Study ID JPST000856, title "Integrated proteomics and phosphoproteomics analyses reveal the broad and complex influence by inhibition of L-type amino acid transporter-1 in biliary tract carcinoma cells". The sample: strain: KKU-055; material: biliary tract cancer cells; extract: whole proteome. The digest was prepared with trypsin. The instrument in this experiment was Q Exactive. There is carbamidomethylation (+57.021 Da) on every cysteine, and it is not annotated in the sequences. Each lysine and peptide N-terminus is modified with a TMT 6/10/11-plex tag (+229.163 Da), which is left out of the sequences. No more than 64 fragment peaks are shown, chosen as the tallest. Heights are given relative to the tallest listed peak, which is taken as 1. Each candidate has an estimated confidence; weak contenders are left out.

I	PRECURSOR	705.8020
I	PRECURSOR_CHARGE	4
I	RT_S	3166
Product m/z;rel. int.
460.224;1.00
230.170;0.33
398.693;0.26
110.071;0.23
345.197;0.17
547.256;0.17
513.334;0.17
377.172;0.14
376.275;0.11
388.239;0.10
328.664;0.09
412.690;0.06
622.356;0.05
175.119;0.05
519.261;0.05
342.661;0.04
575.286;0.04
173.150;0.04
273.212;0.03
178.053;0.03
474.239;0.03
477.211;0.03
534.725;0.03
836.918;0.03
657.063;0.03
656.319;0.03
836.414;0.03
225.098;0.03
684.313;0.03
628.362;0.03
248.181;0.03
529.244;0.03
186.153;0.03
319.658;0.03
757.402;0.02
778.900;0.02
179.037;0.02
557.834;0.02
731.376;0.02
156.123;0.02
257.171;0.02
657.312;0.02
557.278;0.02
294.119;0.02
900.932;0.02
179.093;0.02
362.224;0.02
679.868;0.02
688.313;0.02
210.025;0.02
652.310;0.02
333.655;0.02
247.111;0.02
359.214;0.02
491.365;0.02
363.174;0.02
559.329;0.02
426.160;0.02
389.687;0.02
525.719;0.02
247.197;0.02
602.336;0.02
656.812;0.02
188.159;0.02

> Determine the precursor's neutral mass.
The value is 2819.179 Da, the product of (m/z − 1.00728) and 4.

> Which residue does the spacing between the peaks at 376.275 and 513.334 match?
The peaks are 137.059 apart, matching histidine (H) with residue mass 137.059.

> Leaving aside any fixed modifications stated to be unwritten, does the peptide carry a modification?
Yes. What should be reported: phosphorylation on S5 and phosphorylation on S9.

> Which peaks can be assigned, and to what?
376.275,y1 +K
513.334,y2 +H
257.171,y2++
628.362,y3 +D
757.402,y4 +E
557.834,y5++ +K
622.356,y6++ +E
679.868,y7++ +D
345.197,b1 +D
460.224,b2 +D
547.256,b3 +S
684.313,b4 +H
342.661,b4++
426.160,b5++ +S(+79.97)
778.900,y9-H3PO4++
836.414,y10-H3PO4++
900.932,y11-H3PO4++
529.244,b3-H2O
333.655,b4-H2O++
377.172,b5-H3PO4++
412.690,b6-H3PO4++
477.211,b7-H3PO4++
534.725,b8-H3PO4++
519.261,a3
656.319,a4
225.098,internal-SH
602.336,internal-DEK
731.376,internal-EDEK
110.071,imm. H
230.170,tag ion
836.918,y10-H3PO4++ isotope

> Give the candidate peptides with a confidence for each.
DDSHS(+79.97)AEDS(+79.97)EDEKEDHK
Confidence in the match: near certain, 98%

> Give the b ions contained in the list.
b1, b2, b3, b4 and b5.

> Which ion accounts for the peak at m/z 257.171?
m/z 257.171, ion y2++, the last 2 residues (HK), charge 2+.